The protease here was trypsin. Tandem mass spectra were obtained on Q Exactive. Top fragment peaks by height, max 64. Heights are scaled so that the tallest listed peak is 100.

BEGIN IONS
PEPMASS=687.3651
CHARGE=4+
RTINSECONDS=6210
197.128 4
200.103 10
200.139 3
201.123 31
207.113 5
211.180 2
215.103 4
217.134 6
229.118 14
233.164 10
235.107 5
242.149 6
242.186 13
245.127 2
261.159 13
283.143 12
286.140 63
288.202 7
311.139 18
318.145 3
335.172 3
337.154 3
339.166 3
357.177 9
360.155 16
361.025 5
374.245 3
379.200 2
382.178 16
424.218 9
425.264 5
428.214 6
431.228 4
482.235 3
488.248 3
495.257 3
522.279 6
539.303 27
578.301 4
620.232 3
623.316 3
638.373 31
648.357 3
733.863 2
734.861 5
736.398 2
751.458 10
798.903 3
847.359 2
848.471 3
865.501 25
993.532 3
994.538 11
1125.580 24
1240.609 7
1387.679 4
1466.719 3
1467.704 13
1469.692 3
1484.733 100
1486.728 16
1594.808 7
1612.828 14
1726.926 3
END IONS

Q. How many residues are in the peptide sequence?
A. It contains 24 residues.

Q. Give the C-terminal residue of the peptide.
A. Arginine, written R.

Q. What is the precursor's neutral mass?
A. 2745.431 Da [(m/z − 1.00728) × 4].

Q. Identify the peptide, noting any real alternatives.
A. AVDLGAAYFILKPFDMENLVNHIR
P(correct): 99%
Competing matches: none

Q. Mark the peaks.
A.
200.10	internal-GAA
201.12	internal-DL-CO
207.11	internal-AY-CO
215.10	internal-VD
217.13	internal-PF-CO
229.12	internal-DL
233.16	internal-FI-CO
235.11	internal-AY
242.15	internal-LGA
242.19	internal-LK
245.13	internal-PF
261.16	internal-FI
283.14	internal-YF-CO
286.14	b3+
288.20	y2+
311.14	internal-YF
339.17	internal-ENL-H2O
357.18	internal-ENL
360.16	internal-PFD
374.25	internal-FIL
382.18	internal-AYF
425.26	y3+
488.25	internal-KPFD
495.26	internal-AYFI
522.28	y4-NH3+
539.30	y4+
638.37	y5+
733.86	y12-H2O++
751.46	y6+
848.47	y7-NH3+
865.50	y7+
993.53	y16++
994.54	y8+
1125.58	y9+
1240.61	y10+
1387.68	y11+
1466.72	y12-H2O+
1467.70	y12-NH3+
1484.73	y12+
1594.81	y13-H2O+
1612.83	y13+

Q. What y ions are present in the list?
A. y2, y3, y4, y5, y6, y7, y8, y9, y10, y11, y12, y13 and y16.

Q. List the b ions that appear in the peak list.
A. b3.